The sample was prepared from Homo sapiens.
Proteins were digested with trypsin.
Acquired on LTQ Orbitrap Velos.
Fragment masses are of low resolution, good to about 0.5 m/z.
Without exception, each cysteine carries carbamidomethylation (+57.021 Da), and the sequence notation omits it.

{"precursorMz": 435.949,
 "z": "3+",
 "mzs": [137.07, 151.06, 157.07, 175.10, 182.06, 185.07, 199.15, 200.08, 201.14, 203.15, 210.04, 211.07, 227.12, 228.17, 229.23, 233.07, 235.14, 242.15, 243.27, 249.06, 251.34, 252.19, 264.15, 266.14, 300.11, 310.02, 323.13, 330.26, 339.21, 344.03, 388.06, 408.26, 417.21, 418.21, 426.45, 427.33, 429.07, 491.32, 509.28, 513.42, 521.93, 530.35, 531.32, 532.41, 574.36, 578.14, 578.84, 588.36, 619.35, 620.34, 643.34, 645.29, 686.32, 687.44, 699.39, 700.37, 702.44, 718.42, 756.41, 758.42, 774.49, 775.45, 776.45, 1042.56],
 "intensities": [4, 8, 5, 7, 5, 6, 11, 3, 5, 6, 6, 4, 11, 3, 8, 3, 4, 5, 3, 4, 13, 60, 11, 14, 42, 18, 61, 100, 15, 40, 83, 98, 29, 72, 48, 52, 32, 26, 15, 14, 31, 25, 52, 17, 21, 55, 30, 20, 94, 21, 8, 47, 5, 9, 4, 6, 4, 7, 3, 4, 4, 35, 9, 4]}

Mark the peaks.
151.06 y1
264.15 y2
491.32 y4
619.35 y5
718.42 y6
775.45 y7
388.06 y7++
417.21 y11+++
418.21 b4
531.32 b5
266.14 b5++
588.36 b6
687.44 b7
344.03 b7++
408.26 b8++
1042.56 b10
521.93 b10++
578.14 b11++
758.42 y7-NH3
532.41 b5 iso1
620.34 y5 iso1
776.45 y7 iso1

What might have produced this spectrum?
GK(+4)DLIGVQNLLK(+4)
Est. probability: 0.99